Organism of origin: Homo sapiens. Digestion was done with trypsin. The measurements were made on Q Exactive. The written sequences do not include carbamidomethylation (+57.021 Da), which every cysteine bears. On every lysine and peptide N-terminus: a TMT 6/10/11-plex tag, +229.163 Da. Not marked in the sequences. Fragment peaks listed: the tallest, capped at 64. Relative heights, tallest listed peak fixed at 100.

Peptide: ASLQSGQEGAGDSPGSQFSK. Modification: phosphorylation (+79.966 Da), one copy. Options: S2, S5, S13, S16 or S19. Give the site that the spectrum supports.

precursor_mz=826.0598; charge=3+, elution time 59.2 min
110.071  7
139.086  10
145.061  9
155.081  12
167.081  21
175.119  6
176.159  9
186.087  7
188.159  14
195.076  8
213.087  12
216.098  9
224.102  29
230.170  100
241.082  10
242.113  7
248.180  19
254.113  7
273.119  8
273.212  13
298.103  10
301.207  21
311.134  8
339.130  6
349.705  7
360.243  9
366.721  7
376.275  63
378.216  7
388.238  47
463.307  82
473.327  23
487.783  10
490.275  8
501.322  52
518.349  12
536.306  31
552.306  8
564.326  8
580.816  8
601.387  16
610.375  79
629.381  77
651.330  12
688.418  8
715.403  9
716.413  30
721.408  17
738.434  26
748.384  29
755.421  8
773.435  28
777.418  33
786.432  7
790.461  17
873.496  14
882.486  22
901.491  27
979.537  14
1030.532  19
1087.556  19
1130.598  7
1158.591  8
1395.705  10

Putting the modification on S13 matches y(7)^2 at 490.275, y(6) at 882.486 and y(7) at 979.537; putting it on S16 does not. For y(2) at 463.307, y(3) at 610.375 and y(4) at 738.434, S13 gives a match and placement on S19 gives none. Looking at b(5) at 716.413, b(6) at 773.435 and b(7) at 901.491, the match is with S13, not with S5. site: S13 | peptide: ASLQSGQEGAGDS(+79.97)PGSQFSK.

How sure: 0.99
Explained peaks: 230.170 (intact tag); 463.307 (y(2)); 610.375 (y(3)); 629.381 (b(4)); 376.275 (y(1)); 501.322 (b(3)); 388.238 (b(2)); 716.413 (b(5)); 224.102 (PGS-H2O internal); 773.435 (b(6)); 901.491 (b(7)); 738.434 (y(4)); 473.327 (a(3)); 882.486 (y(6)); 301.207 (b(1)); 1087.556 (b(9)); 1030.532 (b(8)); 721.408 (y(4)-NH3); 601.387 (a(4)); 979.537 (y(7)); 873.496 (a(7)); 273.212 (a(1)); 155.081 (PG internal); 360.243 (a(2)); 145.061 (SG internal); 216.098 (QS internal); 688.418 (a(5)); 273.119 (QSG internal); 755.421 (b(6)-H2O); 490.275 (y(7)^2); 1158.591 (b(10)); 1130.598 (a(10)); 186.087 (GQ internal); 242.113 (PGS internal)